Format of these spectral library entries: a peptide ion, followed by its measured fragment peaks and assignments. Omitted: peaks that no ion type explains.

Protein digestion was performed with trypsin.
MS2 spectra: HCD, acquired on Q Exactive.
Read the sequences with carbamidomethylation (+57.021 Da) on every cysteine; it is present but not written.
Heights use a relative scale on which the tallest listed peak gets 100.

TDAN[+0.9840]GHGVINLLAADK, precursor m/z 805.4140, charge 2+
MZ 110.0715 INT 48 "imm H";
MZ 129.1022 INT 76 "y1-H2O";
MZ 130.0864 INT 38 "y1-NH3";
MZ 147.1125 INT 87 "y1";
MZ 195.0878 INT 26 "int GH";
MZ 217.0816 INT 56 "b2";
MZ 228.1342 INT 23 "int IN";
MZ 262.1386 INT 78 "y2";
MZ 333.1764 INT 75 "y3";
MZ 404.2129 INT 100 "y4";
MZ 517.3003 INT 31 "y5";
MZ 575.8324 INT 50 "y11++";
MZ 597.2266 INT 30 "b6";
MZ 604.3464 INT 35 "y12++";
MZ 661.8539 INT 36 "y13++";
MZ 697.3690 INT 48 "y14++";
MZ 744.4206 INT 24 "y7";
MZ 753.3172 INT 34 "b8";
MZ 796.4084 INT 26 "p-H2O++";
MZ 857.5057 INT 45 "y8";
MZ 866.4136 INT 21 "b9";
MZ 980.4404 INT 32 "b10";
MZ 1013.5977 INT 69 "y10";
MZ 1093.5197 INT 40 "b11"
Match confidence: near certain